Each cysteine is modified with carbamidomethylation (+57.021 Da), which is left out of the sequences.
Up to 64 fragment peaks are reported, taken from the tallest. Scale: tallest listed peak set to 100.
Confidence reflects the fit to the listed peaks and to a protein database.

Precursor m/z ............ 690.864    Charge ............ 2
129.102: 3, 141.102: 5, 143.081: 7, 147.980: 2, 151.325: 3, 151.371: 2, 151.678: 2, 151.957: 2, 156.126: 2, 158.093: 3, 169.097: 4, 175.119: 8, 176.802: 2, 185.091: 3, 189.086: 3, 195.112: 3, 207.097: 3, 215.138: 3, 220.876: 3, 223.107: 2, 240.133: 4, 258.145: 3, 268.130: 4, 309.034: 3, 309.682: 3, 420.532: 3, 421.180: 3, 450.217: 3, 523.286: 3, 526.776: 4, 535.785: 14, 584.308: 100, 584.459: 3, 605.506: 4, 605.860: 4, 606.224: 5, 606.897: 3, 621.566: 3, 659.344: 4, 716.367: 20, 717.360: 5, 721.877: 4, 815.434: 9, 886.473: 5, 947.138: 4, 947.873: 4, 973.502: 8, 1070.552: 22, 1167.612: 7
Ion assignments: y1 +R at 175.119 | y7 at 659.344 | y8 +G at 716.367 | y9 +V at 815.434 | y10 +A at 886.473 | y11 +S at 973.502 | y12 +P at 1070.552 | y12^2+ at 535.785 | y13 +P at 1167.612 | y13^2+ at 584.308 | b2 +AA at 143.081 | y1-NH3 at 158.093 | y12-H2O^2+ at 526.776 | int AP-CO at 141.102 | int AP at 169.097 | int PS at 185.091 | int PP at 195.112 | int AAP at 240.133 | int SAV at 258.145
Ranking:
- AAAPPSAVGSSAAAPR - confident
Calculated mass: 1379.7157 Da | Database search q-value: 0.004 | Measured neutral mass: 1379.713 Da | Peptide ends: one end was not made by the enzyme

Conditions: Sample species: Homo sapiens. Protein digestion was performed with trypsin. How were the spectra acquired? On Q Exactive, using HCD.